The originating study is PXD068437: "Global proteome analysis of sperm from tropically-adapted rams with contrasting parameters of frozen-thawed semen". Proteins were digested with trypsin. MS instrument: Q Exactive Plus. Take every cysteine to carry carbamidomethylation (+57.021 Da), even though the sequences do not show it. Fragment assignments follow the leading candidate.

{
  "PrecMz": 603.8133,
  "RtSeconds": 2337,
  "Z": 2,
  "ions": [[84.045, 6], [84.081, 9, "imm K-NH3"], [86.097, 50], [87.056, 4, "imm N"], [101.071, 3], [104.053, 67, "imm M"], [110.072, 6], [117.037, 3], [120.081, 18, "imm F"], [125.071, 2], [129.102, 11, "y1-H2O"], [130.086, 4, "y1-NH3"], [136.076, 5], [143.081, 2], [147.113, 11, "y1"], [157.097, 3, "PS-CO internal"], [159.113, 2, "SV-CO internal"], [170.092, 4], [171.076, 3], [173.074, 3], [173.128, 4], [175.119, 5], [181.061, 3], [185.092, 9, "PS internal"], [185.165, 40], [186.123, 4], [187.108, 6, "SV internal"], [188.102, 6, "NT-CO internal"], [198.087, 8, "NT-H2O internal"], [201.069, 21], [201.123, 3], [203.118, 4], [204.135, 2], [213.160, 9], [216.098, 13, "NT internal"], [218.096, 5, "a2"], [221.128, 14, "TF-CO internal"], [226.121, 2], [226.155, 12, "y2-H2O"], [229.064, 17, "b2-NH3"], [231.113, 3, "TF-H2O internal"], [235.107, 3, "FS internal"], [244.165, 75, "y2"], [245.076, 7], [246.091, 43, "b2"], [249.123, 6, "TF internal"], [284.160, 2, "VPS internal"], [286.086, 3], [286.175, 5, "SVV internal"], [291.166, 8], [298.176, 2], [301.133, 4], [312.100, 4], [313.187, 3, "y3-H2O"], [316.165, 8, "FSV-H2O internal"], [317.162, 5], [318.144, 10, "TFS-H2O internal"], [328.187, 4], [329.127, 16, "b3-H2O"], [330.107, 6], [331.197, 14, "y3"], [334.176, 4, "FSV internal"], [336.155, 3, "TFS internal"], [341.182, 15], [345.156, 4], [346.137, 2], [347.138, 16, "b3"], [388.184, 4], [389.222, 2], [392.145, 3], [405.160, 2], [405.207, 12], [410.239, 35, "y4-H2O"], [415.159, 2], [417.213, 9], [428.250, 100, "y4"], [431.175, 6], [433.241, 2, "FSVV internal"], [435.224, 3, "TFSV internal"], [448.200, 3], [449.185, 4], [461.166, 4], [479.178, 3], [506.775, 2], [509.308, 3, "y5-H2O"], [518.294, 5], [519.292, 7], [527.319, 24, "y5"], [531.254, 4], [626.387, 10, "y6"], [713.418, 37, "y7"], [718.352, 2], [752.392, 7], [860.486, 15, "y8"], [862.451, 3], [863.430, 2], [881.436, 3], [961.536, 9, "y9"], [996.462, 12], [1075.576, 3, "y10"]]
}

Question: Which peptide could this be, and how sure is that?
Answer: MNTFSVVPSPK
Confidence: 99%